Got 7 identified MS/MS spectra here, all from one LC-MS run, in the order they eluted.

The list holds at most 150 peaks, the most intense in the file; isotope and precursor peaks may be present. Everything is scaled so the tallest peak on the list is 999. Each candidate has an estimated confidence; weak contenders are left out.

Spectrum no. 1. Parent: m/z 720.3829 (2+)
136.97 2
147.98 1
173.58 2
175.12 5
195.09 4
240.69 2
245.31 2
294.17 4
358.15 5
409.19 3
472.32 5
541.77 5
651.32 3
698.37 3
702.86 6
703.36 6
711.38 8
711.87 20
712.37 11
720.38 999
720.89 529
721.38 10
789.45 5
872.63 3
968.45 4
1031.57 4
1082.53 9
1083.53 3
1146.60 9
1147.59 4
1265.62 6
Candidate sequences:
  HRDLETSELLAR (90%)
Stretches of unproven order: H1-R2, L4-E5, T6-E8, L9-A11
Assigned peaks:
y1: 175.12
b2: 294.17
b3: 409.19
y4: 472.32
b5: 651.32
p-H2O++: 711.38
p-NH3++: 711.87
p-NH3++ isotope: 712.37
p++: 720.38
p++ isotope: 720.89
p++ 2nd isotope: 721.38
y7: 789.45
b8: 968.45
y9: 1031.57
y10: 1146.60

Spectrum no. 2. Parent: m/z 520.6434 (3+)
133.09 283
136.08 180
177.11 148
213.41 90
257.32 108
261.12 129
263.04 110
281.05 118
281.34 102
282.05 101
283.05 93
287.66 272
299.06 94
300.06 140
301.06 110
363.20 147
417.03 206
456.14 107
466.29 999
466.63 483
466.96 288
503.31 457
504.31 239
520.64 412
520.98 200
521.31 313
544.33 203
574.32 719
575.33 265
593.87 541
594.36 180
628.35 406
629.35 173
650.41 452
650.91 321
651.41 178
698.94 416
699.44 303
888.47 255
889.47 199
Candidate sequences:
  YPLVSSLSRPIISK (90%)
Stretches of unproven order: S5-K14
Assigned peaks:
Imm-Y: 136.08
b2: 261.12
y13+++: 466.29
y13+++ isotope: 466.63
y13+++ 2nd isotope: 466.96
p+++: 520.64
p+++ isotope: 520.98
p+++ 2nd isotope: 521.31
y10++: 544.33
y11++: 593.87
y11++ isotope: 594.36
y12++: 650.41
y12++ isotope: 650.91
y12++ 2nd isotope: 651.41
y13++: 698.94
y13++ isotope: 699.44

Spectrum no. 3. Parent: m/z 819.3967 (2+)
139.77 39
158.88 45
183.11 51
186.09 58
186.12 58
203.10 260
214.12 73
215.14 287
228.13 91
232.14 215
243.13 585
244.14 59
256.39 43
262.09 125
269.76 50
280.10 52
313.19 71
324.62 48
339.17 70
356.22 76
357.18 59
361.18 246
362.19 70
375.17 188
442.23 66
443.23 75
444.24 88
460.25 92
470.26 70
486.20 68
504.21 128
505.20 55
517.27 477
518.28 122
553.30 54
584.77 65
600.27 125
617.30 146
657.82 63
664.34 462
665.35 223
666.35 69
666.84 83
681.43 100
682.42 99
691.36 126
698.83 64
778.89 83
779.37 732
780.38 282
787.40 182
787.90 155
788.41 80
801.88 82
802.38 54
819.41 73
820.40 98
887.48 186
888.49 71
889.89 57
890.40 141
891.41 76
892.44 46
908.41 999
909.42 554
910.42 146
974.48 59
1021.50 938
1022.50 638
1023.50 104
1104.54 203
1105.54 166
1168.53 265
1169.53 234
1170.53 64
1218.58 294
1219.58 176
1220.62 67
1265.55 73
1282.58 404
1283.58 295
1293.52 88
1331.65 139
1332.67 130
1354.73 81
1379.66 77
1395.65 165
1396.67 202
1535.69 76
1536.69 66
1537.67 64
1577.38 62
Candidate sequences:
  IELNM[+15.9949]LEDFGVEGR (99%)
Stretches of unproven order: I1-E2, G13-R14
Assigned peaks:
a2: 215.14
int LN: 228.13
y2: 232.14
b2: 243.13
b2 isotope: 244.14
int NM[+15.9949]: 262.09
int ELN-H2O: 339.17
b3: 356.22
int ELN: 357.18
y3: 361.18
y3 isotope: 362.19
int LNM[+15.9949]: 375.17
y4-NH3: 443.23
y4: 460.25
b4: 470.26
int ELNM[+15.9949]: 504.21
y5: 517.27
y5 isotope: 518.28
b5-CH4SO: 553.30
y10++: 584.77
b5-NH3: 600.27
b5: 617.30
y6: 664.34
y6 isotope: 665.35
y6 2nd isotope: 666.35
y7: 779.37
y7 isotope: 780.38
p-CH4SO++: 787.40
p-CH4SO++ isotope: 787.90
p-CH4SO++ 2nd isotope: 788.41
y8-H2O: 890.40
y8-H2O isotope: 891.41
y8: 908.41
y8 isotope: 909.42
y8 2nd isotope: 910.42
y9: 1021.50
y9 isotope: 1022.50
y9 2nd isotope: 1023.50
y10-CH4SO: 1104.54
y10-CH4SO isotope: 1105.54
y10: 1168.53
y10 isotope: 1169.53
y10 2nd isotope: 1170.53
y11-CH4SO: 1218.58
y11-CH4SO isotope: 1219.58
y11-NH3: 1265.55
y11: 1282.58
y11 isotope: 1283.58
y12: 1395.65
y12 isotope: 1396.67

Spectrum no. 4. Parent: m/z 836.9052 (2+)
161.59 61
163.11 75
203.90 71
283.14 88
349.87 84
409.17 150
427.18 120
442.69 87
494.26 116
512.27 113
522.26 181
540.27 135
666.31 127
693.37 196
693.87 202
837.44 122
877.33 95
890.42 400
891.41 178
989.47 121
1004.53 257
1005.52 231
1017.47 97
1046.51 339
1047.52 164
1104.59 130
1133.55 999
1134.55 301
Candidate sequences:
  [-17.0265]-QIDSISGVDDLLDGSR (90%)
Stretches of unproven order: Q1-S4, G7-V8, D9-R16
Assigned peaks:
b4-H2O: 409.17
b4: 427.18
a5: 512.27
b5-H2O: 522.26
b5: 540.27
b7-H2O: 666.31
y8: 890.42
y10: 1046.51
y10 isotope: 1047.52
y11: 1133.55
y11 isotope: 1134.55

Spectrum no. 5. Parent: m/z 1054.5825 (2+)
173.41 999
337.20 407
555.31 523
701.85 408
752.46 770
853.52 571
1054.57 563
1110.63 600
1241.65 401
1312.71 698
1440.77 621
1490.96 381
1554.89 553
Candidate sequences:
  AEVAALIQAMWATPQPIVAK (90%)
Stretches of unproven order: A1-L6, W11-A12, P14-K20
Assigned peaks:
b6: 555.31
y7: 752.46
y8: 853.52
y10: 1110.63
y11: 1241.65
y12: 1312.71
y13: 1440.77

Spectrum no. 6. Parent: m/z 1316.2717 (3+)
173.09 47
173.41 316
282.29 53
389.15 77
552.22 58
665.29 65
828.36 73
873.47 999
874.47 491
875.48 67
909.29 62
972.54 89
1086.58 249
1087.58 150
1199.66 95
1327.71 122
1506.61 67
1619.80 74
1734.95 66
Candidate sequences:
  EMQYLYNDGIDYIFMDSQTYEQLNVPESALGTAK (90%)
Stretches of unproven order: E1-Q3, N7-T19, Y20-E21, P26-K34
Assigned peaks:
int TA: 173.09
b3: 389.15
b4: 552.22
b5: 665.29
b6: 828.36
y9: 873.47
y9 isotope: 874.47
y9 2nd isotope: 875.48
y10: 972.54
y11: 1086.58
y12: 1199.66
y13: 1327.71
y15: 1619.80

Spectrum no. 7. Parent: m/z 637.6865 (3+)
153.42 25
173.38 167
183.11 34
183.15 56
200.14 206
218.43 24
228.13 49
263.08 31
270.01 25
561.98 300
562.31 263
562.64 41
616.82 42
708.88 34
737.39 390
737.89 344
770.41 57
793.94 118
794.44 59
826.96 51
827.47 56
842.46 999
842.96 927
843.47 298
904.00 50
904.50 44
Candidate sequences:
  NLPIGAIVEEVANRYPR (90%)
Stretches of unproven order: N1-L2, A6-I7, V8-R17
Assigned peaks:
a2: 200.14
b2: 228.13
y15+++: 561.98
y15+++ isotope: 562.31
y15+++ 2nd isotope: 562.64
y10++: 616.82
y12++: 708.88
y13++: 737.39
y13++ isotope: 737.89
y14++: 793.94
y14++ isotope: 794.44
y15++: 842.46
y15++ isotope: 842.96
y15++ 2nd isotope: 843.47

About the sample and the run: The sample derives from Ferrimicrobium acidiphilum DSM 19497. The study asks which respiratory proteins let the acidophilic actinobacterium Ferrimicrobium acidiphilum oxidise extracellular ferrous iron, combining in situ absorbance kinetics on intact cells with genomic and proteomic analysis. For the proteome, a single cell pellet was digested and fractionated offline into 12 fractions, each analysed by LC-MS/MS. Sample conditions: strain: DSM 19497; material: cells. The proteins underwent trypsin digestion. Recorded with HCD fragmentation (instrument: Orbitrap Fusion).